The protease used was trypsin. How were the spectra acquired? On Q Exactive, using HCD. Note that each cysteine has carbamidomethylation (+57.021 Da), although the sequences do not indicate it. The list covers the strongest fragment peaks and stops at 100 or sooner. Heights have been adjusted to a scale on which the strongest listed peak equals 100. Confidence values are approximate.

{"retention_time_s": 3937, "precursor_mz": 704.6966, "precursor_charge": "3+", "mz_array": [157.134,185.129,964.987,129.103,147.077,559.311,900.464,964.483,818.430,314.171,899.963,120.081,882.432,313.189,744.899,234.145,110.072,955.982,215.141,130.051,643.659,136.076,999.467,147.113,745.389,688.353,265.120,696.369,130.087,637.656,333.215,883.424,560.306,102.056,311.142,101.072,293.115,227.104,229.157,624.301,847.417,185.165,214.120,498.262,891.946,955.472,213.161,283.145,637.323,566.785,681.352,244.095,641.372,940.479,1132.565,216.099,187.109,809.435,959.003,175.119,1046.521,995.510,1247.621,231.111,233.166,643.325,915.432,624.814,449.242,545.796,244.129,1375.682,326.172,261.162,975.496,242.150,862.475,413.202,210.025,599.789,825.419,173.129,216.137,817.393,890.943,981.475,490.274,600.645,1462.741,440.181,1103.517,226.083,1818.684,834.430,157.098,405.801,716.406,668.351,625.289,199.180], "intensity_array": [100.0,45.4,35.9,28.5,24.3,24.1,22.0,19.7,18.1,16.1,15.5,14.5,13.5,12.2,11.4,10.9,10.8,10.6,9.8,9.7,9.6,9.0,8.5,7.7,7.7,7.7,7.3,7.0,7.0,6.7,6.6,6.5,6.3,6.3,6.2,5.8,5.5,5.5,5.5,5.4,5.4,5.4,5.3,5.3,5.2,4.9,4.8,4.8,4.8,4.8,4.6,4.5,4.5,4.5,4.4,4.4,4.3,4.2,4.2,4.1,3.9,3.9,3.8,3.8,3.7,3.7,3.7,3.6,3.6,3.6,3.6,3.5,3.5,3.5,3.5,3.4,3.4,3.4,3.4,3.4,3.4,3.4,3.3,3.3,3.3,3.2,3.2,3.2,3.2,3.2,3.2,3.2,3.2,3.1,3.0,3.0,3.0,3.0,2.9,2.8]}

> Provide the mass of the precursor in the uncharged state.
2111.068 Da, obtained as 3 × (m/z − 1.00728).

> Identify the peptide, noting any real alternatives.
AIEYFLKDHLGEHPEVSK [very strong, 99%]

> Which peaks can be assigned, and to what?
157.134 a2, 185.129 b2, 964.987 y16++ iso1, 129.103 y1-H2O, 559.311 y5, 900.464 y15++ iso1, 964.483 y16++, 818.430 y14++, 314.171 b3, 899.963 y15++, 120.081 immonium F, 882.432 y8, 744.899 y13++, 234.145 y2, 110.072 immonium H, 955.982 y16-NH3++, 136.076 immonium Y, 147.113 y1, 688.353 y12++, 265.120 internal EY-CO, 696.369 y6, 130.087 y1-NH3, 333.215 y3, 102.056 immonium E, 311.142 internal YF, 293.115 internal EY, 227.104 internal PE, 624.301 b5, 498.262 y9++, 955.472 y16-H2O++, 283.145 internal YF-CO, 566.785 y10++, 1132.565 y10, 187.109 internal VS, 809.435 y14-H2O++, 995.510 y9, 1247.621 y11, 233.166 internal FL-CO, 643.325 y16+++, 244.129 internal KD, 1375.682 y12, 326.172 internal PEV, 261.162 internal FL, 413.202 y7++, 825.419 y7, 216.137 y2-H2O, 817.393 b14-NH3++, 890.943 y15-H2O++, 440.181 internal EYF